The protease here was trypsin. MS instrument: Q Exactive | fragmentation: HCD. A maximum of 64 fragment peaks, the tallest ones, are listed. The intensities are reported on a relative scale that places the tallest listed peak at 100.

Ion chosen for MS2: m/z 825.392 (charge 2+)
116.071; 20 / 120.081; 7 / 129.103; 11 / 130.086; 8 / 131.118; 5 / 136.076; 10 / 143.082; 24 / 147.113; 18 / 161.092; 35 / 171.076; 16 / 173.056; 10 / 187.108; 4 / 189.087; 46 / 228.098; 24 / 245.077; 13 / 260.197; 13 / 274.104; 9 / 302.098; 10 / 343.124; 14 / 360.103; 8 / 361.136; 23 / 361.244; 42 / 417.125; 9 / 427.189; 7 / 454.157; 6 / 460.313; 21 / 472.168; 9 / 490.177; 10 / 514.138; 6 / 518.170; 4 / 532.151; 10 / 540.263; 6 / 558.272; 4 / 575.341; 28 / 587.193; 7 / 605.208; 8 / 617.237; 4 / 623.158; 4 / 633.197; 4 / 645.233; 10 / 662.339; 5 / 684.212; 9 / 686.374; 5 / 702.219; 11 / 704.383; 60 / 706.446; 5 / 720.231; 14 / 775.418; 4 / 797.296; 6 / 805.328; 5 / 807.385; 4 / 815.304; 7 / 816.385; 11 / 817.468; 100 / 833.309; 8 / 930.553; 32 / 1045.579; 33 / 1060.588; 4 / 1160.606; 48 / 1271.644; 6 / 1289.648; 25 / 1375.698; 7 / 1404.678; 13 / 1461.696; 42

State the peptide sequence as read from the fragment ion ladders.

The precursor sits at m/z 825.392 with charge 2+, so the neutral mass is 1648.769 Da.

y series from the C-terminal end, starting value H2O + H+ (19.018):
y1 147.113: +128.095 = K
y2 260.197: +113.084 = L/I
y3 361.244: +101.047 = T
y4 460.313: +99.069 = V
y5 575.341: +115.028 = D
y6 704.383: +129.042 = E
y7 817.468: +113.085 = L/I
y8 930.553: +113.085 = L/I
y9 1045.579: +115.026 = D
y10 1160.606: +115.027 = D
y11 1289.648: +129.042 = E
y12 1404.678: +115.030 = D
y13 1461.696: +57.018 = G
Remainder from the last y ion to MH+: 188.08 = possibly G + M, or S + T (order not shown)

b-ion series, N-terminus onward, starting at 1.007 (a proton):
b2 189.087: +188.080 = possibly G + M, or S + T (order not shown)
b4 361.136: +172.049 = possibly D + G (order not shown)
b5 490.177: +129.041 = E
b6 605.208: +115.031 = D
b7 720.231: +115.023 = D
b8 833.309: +113.078 = L/I

Sequence with mass gaps: <188.080>GDEDDLLEDVTLK. Each L may be isoleucine.

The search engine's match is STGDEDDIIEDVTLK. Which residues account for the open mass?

Gap 188.080 -> ST (188.080)
Its calculated mass is 1648.768 Da, and the precursor gives 1648.769.

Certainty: 99%
Peak annotations:
m/z 129.10: y1-H2O+
m/z 130.09: y1-NH3+
m/z 147.11: y1+
m/z 161.09: a2+
m/z 171.08: b2-H2O+
m/z 173.06: internal GD
m/z 189.09: b2+
m/z 228.10: b3-H2O+
m/z 245.08: internal DE
m/z 260.20: y2+
m/z 274.10: internal TGD
m/z 302.10: internal GDE
m/z 343.12: b4-H2O+
m/z 360.10: internal DED
m/z 361.14: b4+
m/z 361.24: y3+
m/z 417.13: internal GDED
m/z 460.31: y4+
m/z 472.17: b5-H2O+
m/z 490.18: b5+
m/z 575.34: y5+
m/z 587.19: b6-H2O+
m/z 605.21: b6+
m/z 686.37: y6-H2O+
m/z 702.22: b7-H2O+
m/z 704.38: y6+
m/z 720.23: b7+
m/z 815.30: b8-H2O+
m/z 816.39: parent-H2O++
m/z 817.47: y7+
m/z 833.31: b8+
m/z 930.55: y8+
m/z 1045.58: y9+
m/z 1160.61: y10+
m/z 1271.64: y11-H2O+
m/z 1289.65: y11+
m/z 1404.68: y12+
m/z 1461.70: y13+